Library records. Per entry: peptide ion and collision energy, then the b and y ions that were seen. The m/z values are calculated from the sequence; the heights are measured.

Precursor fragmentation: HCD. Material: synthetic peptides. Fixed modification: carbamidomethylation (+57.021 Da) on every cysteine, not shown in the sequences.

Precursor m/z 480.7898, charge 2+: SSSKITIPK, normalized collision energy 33
147.1128(25) = y1
175.0713(7) = b2
244.1656(100) = y2
350.2418(3) = y6++
357.2496(4) = y3
390.1983(5) = b4
393.7578(7) = y7++
437.2738(6) = y8++
458.2973(5) = y4
503.2824(12) = b5
571.3813(13) = y5
604.3301(19) = b6
717.4141(20) = b7
786.5084(10) = y7
814.4669(2) = b8
873.5404(1) = y8

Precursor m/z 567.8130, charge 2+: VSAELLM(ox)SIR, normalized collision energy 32
175.1190(21) = y1
187.1077(47) = b2
258.1448(9) = b3
288.2030(7) = y2
318.1809(5) = y5++
374.7229(12) = y6++
375.2350(32) = y3
387.1874(19) = b4
439.2442(3) = y7++
474.7628(6) = y8++
500.2715(6) = b5
518.2788(2) = y9++
522.2704(61) = y4
613.3555(2) = b6
635.3545(100) = y5
748.4386(89) = y6
877.4811(62) = y7
948.5182(80) = y8
1035.5503(75) = y9

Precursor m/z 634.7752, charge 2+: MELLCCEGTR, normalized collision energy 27
175.1190(4) = y1
261.0904(81) = b2
276.1666(3) = y2
333.1881(10) = y3
374.1744(54) = b3
391.6496(10) = y6++
448.1917(7) = y7++
462.2307(5) = y4
487.2585(6) = b4
504.7337(18) = y8++
569.2550(3) = y9++
622.2614(26) = y5
647.2891(2) = b5
782.2920(100) = y6
895.3760(65) = y7
1008.4601(59) = y8
1137.5027(11) = y9

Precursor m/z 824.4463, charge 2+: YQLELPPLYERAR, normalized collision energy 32
175.1190(16) = y1
246.1561(6) = y2
292.1292(66) = b2
402.2572(12) = y3
405.2133(30) = b3
452.7536(2) = y7++
501.2800(69) = y8++
531.2997(3) = y4
534.2559(33) = b4
557.8220(36) = y9++
622.3433(6) = y10++
647.3399(8) = b5
678.8853(16) = y11++
694.3631(3) = y5
742.9146(12) = y12++
807.4471(7) = y6
904.4999(16) = y7
1001.5527(100) = y8
1114.6367(14) = y9
1243.6793(13) = y10
1246.6354(2) = b10
1356.7634(16) = y11
1402.7366(2) = b11
1473.7737(4) = b12

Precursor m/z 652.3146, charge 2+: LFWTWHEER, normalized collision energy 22
175.1190(6) = y1
261.1598(19) = b2
304.1616(11) = y2
433.2041(9) = y3
447.2391(9) = b3
522.2383(100) = y7++
548.2867(9) = b4
570.2631(24) = y4
595.7725(30) = y8++
734.3661(2) = b5
756.3423(27) = y5
857.3900(35) = y6
871.4250(7) = b6
1000.4676(8) = b7
1043.4694(48) = y7
1129.5101(2) = b8

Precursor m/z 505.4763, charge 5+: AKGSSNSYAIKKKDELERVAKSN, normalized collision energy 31
200.1394(16) = b2
273.1375(2) = b6++
316.6536(4) = b7++
337.7008(12) = y6++
344.1928(1) = b4
402.2221(4) = y7++
430.2334(3) = y11+++
431.2249(5) = b5
455.2613(2) = b13+++
458.7642(9) = y8++
472.9317(5) = y12+++
490.2458(1) = b10++
515.6300(21) = y13+++
523.2855(9) = y9++
545.2678(13) = b6
553.3247(32) = y14+++
574.3124(3) = b16+++
577.0037(100) = y15+++
580.7990(13) = y10++
617.3267(3) = b17+++
631.3582(39) = y16+++
632.2998(13) = b7
644.8464(15) = y11++
660.3688(26) = y17+++
674.3944(11) = y6
698.3832(11) = y18+++
702.3832(2) = b19+++
708.8939(18) = y12++
727.3939(15) = y19+++
756.4045(1) = y20+++
772.9414(10) = y13++
775.4117(1) = y21+++
795.3632(1) = b8
803.4370(6) = y7
829.4834(2) = y14++
865.0020(2) = y15++
916.5211(1) = y8
1160.5906(1) = y10

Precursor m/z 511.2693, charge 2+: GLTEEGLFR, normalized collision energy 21
171.1128(38) = b2
175.1190(8) = y1
272.1605(26) = b3
322.1874(15) = y2
375.6927(3) = y6++
401.2031(7) = b4
426.2165(100) = y7++
435.2714(4) = y3
482.7585(4) = y8++
492.2929(54) = y4
530.2457(12) = b5
587.2672(2) = b6
621.3355(58) = y5
700.3512(4) = b7
750.3781(48) = y6
847.4196(4) = b8
851.4258(91) = y7

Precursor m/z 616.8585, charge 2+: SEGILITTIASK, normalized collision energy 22
147.1128(1) = y1
217.0819(30) = b2
234.1448(4) = y2
274.1034(25) = b3
305.1819(5) = y3
387.1874(43) = b4
418.2660(3) = y4
423.7684(2) = y8++
500.2715(22) = b5
508.8211(3) = y10++
519.3137(6) = y5
573.3425(1) = y11++
613.3555(12) = b6
620.3614(38) = y6
714.4033(2) = b7
733.4454(51) = y7
846.5295(100) = y8
959.6136(5) = y9
999.5721(2) = b10
1016.6350(42) = y10

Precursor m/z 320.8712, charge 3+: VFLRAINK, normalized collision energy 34
147.1128(77) = y1
247.1441(3) = b2
261.1557(59) = y2
357.7347(24) = y6++
374.2398(7) = y3
431.2689(34) = y7++
445.2769(9) = y4
587.3664(7) = b5
601.3780(100) = y5
714.4621(33) = y6

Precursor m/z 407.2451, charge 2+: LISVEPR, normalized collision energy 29
175.1190(2) = y1
227.1754(9) = b2
272.1717(29) = y2
314.2074(1) = b3
401.2143(3) = y3
500.2827(6) = y4
587.3148(100) = y5
700.3988(9) = y6